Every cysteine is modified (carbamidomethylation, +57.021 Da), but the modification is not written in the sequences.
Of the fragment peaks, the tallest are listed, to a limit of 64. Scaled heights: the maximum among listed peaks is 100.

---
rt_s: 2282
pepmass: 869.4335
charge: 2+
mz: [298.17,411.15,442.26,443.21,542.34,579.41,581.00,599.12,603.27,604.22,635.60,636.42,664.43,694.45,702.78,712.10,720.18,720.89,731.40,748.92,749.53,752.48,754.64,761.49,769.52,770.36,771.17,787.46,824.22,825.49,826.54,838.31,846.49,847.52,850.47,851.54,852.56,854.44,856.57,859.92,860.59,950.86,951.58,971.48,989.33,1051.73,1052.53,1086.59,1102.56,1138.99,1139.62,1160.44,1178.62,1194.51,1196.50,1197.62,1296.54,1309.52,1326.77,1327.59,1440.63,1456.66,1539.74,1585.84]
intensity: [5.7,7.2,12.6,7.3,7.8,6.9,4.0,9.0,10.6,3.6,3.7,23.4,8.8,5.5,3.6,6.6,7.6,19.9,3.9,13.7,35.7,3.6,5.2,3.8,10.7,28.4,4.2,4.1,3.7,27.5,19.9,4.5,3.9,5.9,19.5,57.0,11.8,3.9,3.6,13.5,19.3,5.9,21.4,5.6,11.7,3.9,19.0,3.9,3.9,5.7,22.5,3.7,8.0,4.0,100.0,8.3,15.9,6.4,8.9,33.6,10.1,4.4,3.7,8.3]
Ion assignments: y11 1196.50, y6 749.53, y12 1327.59, y14++ 770.36, y5 636.42, y10 1139.62, y8 951.58, y13++ 720.89, p-H2O++ 860.59, y9 1052.53, b13 1296.54, y3 442.26, b10 989.33, b8-H2O 769.52, y13 1440.63, y11++ or b6 599.12, y12++ 664.43, b15 1585.84, y11 isotope 1197.62, y11-H2O 1178.62, b5 542.34, b4 411.15, y4 579.41, y12-H2O 1309.52, y7-NH3 847.52, b3 298.17, b10-H2O 971.48, b14 1456.66, b8 787.46, b11 1102.56, y6-H2O 731.40, y14 1539.74, b9-H2O 856.57
Likeliest peptide: VVVLMGSTSDLGHCEK(+6)
Confidence: confident, 99%
Calculated monoisotopic mass: 1736.8533 Da
Mass error: -0.5 ppm
Intensity explained: 64%
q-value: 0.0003
From protein: Bifunctional phosphoribosylaminoimidazole carboxylase/phosphoribosylaminoimidazole succinocarboxamide synthetase (Paics, Q9DCL9)
Position in protein: 268-283
Taxon: Mus musculus
Observed mass: 1736.852 Da
Order not shown by the fragments: S9-D10

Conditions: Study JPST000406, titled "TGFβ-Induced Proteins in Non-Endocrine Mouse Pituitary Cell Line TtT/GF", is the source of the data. Taxonomy: Mus musculus. Sample details: strain: TtT/GF; material: cultured cells; silac mix: vehicle (light) and SB431542 TGFβ receptor I inhibitor (heavy); fraction: fraction 9. Protease for the digest: trypsin. The instrument was LTQ Orbitrap. Fragment tolerance: 0.5 m/z.